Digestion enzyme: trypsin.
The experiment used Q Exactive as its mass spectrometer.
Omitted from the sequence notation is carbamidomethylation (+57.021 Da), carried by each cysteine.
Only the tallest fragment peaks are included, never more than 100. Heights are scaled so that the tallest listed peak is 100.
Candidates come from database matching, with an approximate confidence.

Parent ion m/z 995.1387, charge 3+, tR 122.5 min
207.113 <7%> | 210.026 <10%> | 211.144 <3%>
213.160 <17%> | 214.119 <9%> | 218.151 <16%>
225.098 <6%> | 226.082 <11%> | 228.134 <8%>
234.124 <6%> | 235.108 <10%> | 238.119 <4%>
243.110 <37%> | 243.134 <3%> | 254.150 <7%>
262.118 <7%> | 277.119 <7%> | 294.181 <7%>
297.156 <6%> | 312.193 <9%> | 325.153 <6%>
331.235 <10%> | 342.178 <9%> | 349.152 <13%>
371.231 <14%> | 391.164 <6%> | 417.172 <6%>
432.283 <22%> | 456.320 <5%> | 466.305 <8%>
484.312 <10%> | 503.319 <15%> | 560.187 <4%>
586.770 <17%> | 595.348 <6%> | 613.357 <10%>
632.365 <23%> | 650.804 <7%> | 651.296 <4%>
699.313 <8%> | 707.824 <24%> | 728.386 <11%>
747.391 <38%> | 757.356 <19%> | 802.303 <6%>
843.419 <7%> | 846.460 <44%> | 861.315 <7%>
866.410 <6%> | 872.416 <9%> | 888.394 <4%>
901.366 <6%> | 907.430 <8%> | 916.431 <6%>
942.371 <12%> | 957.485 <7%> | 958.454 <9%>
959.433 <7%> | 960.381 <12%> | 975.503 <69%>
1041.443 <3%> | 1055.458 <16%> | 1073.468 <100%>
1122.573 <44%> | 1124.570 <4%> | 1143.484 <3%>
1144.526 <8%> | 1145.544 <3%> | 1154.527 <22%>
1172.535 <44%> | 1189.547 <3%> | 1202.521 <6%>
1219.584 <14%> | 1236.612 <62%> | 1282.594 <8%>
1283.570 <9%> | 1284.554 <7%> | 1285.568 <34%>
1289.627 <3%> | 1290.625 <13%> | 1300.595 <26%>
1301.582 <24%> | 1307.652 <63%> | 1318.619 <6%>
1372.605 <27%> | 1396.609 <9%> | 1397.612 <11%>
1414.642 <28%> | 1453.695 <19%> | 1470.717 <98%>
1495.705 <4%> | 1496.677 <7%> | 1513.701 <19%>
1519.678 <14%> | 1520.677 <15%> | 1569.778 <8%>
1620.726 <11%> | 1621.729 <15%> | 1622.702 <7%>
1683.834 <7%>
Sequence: LVGTLEDDDDVQNVYANFEVDEATLAK (confidence 0.99)
PTMs: none
Precursor mass error: -1.3 ppm
Matched intensity: 70%
Cleavages seen: 22 of 26
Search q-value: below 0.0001
Peak identities: 218.151: y2; 331.235: y3; 432.283: y4; 503.319: y5; 632.365: y6; 747.391: y7; 846.460: y8; 975.503: y9; 1122.573: y10; 1236.612: y11; 1307.652: y12; 1470.717: y13; 1569.778: y14; 1683.834: y15; 213.160: b2; 371.231: b4; 484.312: b5; 613.357: b6; 728.386: b7; 843.419: b8; 1073.468: b10; 1172.535: b11; 1300.595: b12; 1414.642: b13; 1513.701: b14; 957.485: y9-18; 1219.584: y11-17; 1290.625: y12-17; 1453.695: y13-17; 466.305: b5-18; 595.348: b6-18; 1055.458: b10-18; 1154.527: b11-18; 1282.594: b12-18; 1283.570: b12-17; 1397.612: b13-17; 1495.705: b14-18; 1496.677: b14-17; 456.320: a5; 207.113: int YA-28; 214.119: int NV; 228.134: int VQ; 234.124: int NF-28; 235.108: int YA; 243.110: int QN; 243.134: int LE; 262.118: int NF; 277.119: int FE; 342.178: int VQN; 349.152: int YAN; 391.164: int NFE